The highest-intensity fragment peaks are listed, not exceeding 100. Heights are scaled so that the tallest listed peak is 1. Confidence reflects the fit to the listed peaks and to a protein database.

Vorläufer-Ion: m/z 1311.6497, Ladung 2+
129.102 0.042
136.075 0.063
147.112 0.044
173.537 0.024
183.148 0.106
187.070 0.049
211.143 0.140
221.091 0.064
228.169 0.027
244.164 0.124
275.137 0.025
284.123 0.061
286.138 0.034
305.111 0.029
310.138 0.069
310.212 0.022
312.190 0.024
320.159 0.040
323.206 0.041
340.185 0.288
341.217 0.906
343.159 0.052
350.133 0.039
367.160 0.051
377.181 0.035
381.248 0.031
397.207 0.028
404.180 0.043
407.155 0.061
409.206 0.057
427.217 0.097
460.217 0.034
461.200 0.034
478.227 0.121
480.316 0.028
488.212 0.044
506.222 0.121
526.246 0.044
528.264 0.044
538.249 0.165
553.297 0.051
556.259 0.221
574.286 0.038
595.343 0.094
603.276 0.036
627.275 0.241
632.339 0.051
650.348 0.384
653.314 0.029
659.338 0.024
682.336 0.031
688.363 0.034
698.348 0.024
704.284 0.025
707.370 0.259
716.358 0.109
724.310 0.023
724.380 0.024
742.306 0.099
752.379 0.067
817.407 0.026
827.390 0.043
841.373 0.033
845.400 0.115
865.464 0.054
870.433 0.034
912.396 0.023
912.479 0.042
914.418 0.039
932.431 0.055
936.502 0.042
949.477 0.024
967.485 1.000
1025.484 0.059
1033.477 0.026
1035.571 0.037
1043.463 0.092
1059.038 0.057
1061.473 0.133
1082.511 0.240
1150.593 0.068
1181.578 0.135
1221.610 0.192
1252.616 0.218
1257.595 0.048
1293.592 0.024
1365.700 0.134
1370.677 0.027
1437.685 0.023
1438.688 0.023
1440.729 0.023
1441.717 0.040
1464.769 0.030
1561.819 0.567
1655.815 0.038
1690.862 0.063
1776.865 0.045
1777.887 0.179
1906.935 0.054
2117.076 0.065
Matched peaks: y1-H2O (129.102), immonium Y (136.075), y1 (147.112), PL-CO internal (183.148), GE internal (187.070), PL internal (211.143), b2 (221.091), y2 (244.164), GEP internal (284.123), VGE internal (286.138), PPD internal (310.138), PVL internal (310.212), b3 (320.159), y3-H2O (323.206), EPL internal (340.185), y3 (341.217), GVGE internal (343.159), GPPD internal (367.160), b4 (377.181), PVLA internal (381.248), GEPL internal (397.207), PLES internal (427.217), a5 (478.227), PVLAV internal (480.316), b5-H2O (488.212), b5 (506.222), y5 (553.297), PLESE internal (556.259), PVLAVD internal (595.343), b6 (603.276), PYGPPD internal (627.275), y6-H2O (632.339), y6 (650.348), PLESEP internal (653.314), a7 (688.363), b7-H2O (698.348), y7 (707.370), b7 (716.358), y14-NH3^2+ (724.380), a8 (817.407), b8-H2O (827.390), b8 (845.400), y8 (870.433), b9-H2O (914.418), b9 (932.431), y9-H2O (949.477), y9 (967.485), a10 (1033.477), b10-H2O (1043.463), y20^2+ (1059.038), b10 (1061.473), y10 (1082.511), y11 (1181.578), y24-NH3^2+ (1221.610), y12 (1252.616), b12 (1257.595), y13 (1365.700), b13 (1370.677), b14 (1441.717), y14 (1464.769), y15 (1561.819), b16 (1655.815), y16 (1690.862), y17 (1777.887), y18 (1906.935), y20 (2117.076)
Proposed peptides:
1. YGVGEPLESEPVLAVDPYGPPDPPK: 0.99
Mods: none
Molecular formula: C121H180N26O39
Precursor mass error: -2.0 ppm
Cleavages seen: 22 of 24
Protein match: Titin (Ttn, A2ASS6)
Location: 23424-23448
Order taken from the database: Y1-G2, P21-D22

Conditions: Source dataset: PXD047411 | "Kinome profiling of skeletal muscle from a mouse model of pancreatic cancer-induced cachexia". Species of origin: Mus musculus. Recorded for this sample: strain: C57BL/6J; material: quadriceps muscle; extract: multiplexed kinase inhibitor bead enrichment. Protease used: trypsin. The fragmentation method was HCD, and the measurements were made on Q Exactive HF.